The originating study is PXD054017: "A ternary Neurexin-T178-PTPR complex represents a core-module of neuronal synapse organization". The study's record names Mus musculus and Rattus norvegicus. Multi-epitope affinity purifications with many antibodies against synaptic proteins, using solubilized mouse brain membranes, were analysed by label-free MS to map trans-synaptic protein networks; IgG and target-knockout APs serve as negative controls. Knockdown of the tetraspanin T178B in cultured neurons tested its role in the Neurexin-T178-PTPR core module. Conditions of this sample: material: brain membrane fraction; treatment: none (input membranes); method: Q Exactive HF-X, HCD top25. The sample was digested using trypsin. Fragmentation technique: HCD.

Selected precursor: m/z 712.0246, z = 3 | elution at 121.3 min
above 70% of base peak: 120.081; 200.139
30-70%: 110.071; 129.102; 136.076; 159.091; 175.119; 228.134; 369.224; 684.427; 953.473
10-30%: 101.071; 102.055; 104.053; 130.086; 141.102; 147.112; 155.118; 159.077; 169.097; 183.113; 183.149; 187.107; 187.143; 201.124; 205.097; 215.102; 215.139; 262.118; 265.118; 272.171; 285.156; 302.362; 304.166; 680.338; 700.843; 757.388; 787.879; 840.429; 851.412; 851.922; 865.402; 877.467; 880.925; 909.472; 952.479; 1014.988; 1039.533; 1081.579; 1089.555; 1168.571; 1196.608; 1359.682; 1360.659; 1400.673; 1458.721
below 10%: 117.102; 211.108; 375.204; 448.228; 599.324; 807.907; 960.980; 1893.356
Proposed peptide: VDGTGFVVYDGALFFNKER (highly likely)
Monoisotopic mass: 2133.0531 Da; Precursor mass error: -0.5 ppm; Cleavages seen: 8 of 18; Residues whose order the peaks leave open: V1-D2, G3-V7, G11-L13, F14-K17
Assignments:
- imm(E), 102.055
- imm(F), 120.081
- imm(Y), 136.076
- y1, 175.119
- a2, 187.107
- b2, 215.102
- y2, 304.166
- y11++, 680.338
- b8-H2O, 757.388
- y6, 840.429
- y9, 1081.579
- y10, 1196.608
- y11, 1359.682
- y12, 1458.721